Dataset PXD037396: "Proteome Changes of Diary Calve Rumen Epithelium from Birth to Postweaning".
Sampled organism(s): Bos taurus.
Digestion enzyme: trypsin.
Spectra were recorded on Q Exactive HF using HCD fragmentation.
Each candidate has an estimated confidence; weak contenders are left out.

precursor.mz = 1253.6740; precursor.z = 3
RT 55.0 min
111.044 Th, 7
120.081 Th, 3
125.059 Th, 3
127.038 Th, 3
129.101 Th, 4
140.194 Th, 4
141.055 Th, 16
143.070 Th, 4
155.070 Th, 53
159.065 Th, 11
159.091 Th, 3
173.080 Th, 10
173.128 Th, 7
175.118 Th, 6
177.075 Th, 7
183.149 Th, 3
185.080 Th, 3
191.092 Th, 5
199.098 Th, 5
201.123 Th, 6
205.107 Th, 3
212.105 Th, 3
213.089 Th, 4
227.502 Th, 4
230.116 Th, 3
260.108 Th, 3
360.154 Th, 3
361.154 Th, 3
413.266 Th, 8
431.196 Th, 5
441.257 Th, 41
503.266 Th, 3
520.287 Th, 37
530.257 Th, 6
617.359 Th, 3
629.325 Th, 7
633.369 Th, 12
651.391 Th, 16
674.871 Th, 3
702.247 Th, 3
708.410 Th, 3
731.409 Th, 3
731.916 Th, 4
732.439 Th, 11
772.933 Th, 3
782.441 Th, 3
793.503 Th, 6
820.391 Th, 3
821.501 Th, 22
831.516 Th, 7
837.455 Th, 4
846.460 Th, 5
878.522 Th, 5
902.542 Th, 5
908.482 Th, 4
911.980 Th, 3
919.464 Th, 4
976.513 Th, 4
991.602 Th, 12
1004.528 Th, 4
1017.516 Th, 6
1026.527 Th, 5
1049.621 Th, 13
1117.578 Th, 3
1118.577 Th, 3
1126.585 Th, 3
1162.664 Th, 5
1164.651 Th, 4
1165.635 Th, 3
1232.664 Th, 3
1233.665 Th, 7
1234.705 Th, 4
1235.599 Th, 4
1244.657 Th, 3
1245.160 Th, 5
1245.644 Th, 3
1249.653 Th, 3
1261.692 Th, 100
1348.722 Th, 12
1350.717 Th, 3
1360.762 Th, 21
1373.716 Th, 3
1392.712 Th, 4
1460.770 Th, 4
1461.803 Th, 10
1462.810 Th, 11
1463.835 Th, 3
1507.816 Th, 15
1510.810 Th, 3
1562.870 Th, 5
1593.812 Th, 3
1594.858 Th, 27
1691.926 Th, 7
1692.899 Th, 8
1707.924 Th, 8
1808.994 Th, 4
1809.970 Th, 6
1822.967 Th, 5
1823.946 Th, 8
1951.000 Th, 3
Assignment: RGGAVPIGIGIGNADITEMQTLSFVPDFAVVIPTFR
Estimated confidence: 99%
Modifications: none | Mass error: +3.6 ppm | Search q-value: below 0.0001 | Protein: Collagen alpha-3(VI) chain (COL6A3, E1BB91) | Location: 1156-1191 | Organism: Bos taurus
Fragment matches: y1 = 175.12, y4 = 520.29, y5 = 633.37, y6 = 732.44, y7 = 831.52, y8 = 902.54, y9 = 1049.62, y10 = 1164.65, y11 = 1261.69, y12 = 1360.76, y13 = 1507.82, y14 = 1594.86, y15 = 1707.92, y16 = 1808.99, b5 = 441.26, b7 = 651.39, b8 = 708.41, b9 = 821.50, b10 = 878.52, b11 = 991.60, b13 = 1162.66, b14^2 = 617.36, b15 = 1348.72, b15^2 = 674.87, b16 = 1461.80, b16^2 = 731.41, b17 = 1562.87, b18 = 1691.93, b18^2 = 846.46, b19 = 1822.97, b19^2 = 911.98, b20 = 1951.00, b21^2 = 1026.53, b23^2 = 1126.59, b25^2 = 1249.65, y4-NH3 = 503.27, y11-NH3 = 1244.66, y27-H2O^2 = 1460.77, b17-H2O^2 = 772.93, b18-H2O^2 = 837.46, b21-H2O^2 = 1017.52, b23-H2O^2 = 1117.58, a9 = 793.50, int LS-CO = 173.13, int LS = 201.12, int MQ = 260.11, int PDF = 360.15, int MQT = 361.15, int PDFAV = 530.26, int PDFAVV = 629.33, imm. F = 120.08, b16^2 13C = 731.92, b16 13C = 1462.81